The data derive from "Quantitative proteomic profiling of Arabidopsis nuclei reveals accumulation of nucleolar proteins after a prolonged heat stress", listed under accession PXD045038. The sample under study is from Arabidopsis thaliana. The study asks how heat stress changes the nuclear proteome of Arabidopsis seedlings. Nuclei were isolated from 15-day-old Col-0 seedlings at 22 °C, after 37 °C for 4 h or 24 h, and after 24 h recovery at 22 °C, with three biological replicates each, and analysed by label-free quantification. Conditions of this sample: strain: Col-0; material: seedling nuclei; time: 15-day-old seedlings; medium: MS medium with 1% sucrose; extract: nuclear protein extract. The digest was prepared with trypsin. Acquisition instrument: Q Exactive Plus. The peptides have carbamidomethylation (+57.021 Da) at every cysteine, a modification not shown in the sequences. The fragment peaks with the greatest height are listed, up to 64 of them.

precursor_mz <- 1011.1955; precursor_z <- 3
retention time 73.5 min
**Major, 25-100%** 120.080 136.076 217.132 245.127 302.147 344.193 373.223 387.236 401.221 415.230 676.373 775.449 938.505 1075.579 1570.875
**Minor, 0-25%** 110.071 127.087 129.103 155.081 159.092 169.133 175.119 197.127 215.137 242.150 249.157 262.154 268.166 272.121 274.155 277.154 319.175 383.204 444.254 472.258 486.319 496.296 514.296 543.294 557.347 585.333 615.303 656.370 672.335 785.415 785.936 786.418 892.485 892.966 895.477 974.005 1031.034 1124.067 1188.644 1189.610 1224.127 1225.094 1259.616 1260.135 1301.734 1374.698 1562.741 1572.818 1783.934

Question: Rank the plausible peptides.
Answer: IGPFVAAEWNYGGVPVWLHYVPGTVFR, probability 0.99

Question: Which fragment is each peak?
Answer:
175.119 y1+
676.373 y6+
775.449 y7+
938.505 y8+
1075.579 y9+
1188.644 y10+
1374.698 y11+
1570.875 y13+
785.936 y13++
1783.934 y16+
892.485 y16++
974.005 y17++
1031.034 y18++
1124.067 y19++
1224.127 y21++
1259.616 y22++
268.166 b3+
415.230 b4+
514.296 b5+
585.333 b6+
656.370 b7+
785.415 b8+
496.296 b5-H2O+
387.236 a4+
127.087 int(GP-CO)
155.081 int(GP)
169.133 int(VP-CO)
197.127 int(VP)
217.132 int(PF-CO)
242.150 int(VAA)
245.127 int(PF)
272.121 int(AAE)
302.147 int(GPF)
344.193 int(PFV)
383.204 int(PVW)
110.071 imm. H
120.080 imm. F
136.076 imm. Y
159.092 imm. W

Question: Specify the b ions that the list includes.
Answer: b3, b4, b5, b6, b7 and b8.

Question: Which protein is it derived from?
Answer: Beta-galactosidase 10 (BGAL10, Q9FN08), residues 120 to 146 (shared; other genes: 2).

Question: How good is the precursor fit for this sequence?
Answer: Against the calculated m/z of 1011.1921, the error is +3.4 ppm.